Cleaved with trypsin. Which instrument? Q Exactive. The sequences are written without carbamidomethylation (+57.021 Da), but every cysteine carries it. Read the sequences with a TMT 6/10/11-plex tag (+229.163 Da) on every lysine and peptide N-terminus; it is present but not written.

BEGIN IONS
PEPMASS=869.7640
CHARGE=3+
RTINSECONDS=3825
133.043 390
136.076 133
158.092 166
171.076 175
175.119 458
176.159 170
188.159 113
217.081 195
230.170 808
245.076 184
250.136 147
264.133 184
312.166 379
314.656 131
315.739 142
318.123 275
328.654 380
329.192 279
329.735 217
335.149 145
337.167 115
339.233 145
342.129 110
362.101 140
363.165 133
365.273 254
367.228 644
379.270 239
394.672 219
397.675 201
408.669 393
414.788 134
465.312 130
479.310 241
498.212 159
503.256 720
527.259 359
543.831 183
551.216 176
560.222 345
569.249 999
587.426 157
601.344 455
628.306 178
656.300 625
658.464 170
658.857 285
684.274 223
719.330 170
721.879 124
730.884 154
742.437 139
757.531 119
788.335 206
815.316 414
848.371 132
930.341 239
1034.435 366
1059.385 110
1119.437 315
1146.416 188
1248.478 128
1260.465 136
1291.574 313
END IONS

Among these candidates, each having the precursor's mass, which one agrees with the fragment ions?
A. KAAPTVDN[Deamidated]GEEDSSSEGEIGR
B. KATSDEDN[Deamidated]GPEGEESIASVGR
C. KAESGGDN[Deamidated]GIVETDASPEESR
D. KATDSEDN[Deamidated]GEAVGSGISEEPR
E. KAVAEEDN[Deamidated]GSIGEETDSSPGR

Selected: E, KAVAEEDN[Deamidated]GSIGEETDSSPGR.

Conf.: very strong
Identified fragments:
tag ion 230.170
y5+ 503.256
y1+ 175.119
b7++ 601.344
y3-NH3+ 312.166
y10+ 1034.435
y13+ 1291.574
b8++ 658.857
y3+ 329.192
b5++ 479.310
b3++ 379.270
b2++ 329.735
b6++ 543.831
y7+ 719.330
b2+ 658.464
y1-NH3+ 158.092
b1+ 587.426
b10++ 730.884
b4++ 414.788
y8+ 848.371
b10-H2O++ 721.879
b3+ 757.531